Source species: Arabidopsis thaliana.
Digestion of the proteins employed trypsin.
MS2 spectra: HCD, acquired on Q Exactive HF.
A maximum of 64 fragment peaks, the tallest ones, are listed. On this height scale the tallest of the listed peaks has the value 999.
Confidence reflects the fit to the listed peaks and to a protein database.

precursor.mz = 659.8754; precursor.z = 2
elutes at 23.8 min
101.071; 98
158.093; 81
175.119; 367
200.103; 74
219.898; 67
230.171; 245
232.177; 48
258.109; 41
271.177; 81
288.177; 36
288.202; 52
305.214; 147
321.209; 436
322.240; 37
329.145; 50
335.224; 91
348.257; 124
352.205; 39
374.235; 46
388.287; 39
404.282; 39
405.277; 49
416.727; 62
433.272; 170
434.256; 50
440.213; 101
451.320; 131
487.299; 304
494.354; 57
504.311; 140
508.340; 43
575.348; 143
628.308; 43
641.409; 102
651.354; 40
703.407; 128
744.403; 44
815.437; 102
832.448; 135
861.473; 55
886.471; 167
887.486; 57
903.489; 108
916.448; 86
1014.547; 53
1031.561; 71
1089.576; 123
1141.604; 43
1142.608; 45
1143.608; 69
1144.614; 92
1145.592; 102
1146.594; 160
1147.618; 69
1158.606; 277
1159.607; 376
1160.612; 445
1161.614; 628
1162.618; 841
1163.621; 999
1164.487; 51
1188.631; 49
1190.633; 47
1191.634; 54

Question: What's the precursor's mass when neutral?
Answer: That works out to 1317.736 Da: (m/z − 1.00728) × 2.

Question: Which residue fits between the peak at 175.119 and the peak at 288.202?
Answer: For a gap of 113.083, the match is leucine or isoleucine (L/I), with residue mass 113.084.

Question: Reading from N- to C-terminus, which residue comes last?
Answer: Arginine, i.e. R.

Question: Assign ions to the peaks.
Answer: y1 +R = 175.119, y2 +I = 288.202, y4 +AQ = 487.299, y6 +QE = 744.403, y7 +A = 815.437, y8 +A = 886.471, b1 +(+304.21)-Q = 433.272, b2 +A = 504.311, b3 +A = 575.348, b4 +Q = 703.407, b5 +E = 832.448, b6 +A = 903.489, y1-NH3 = 158.093, y2-NH3 = 271.177, a1 = 405.277, precursor-NH3(2+) = 651.354, int. AQE = 329.145, Imm-Q = 101.071, tag ion = 305.214

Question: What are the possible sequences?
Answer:
#1 (+304.21)-QAAQEAQIR, 99%

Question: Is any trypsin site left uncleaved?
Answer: Zero.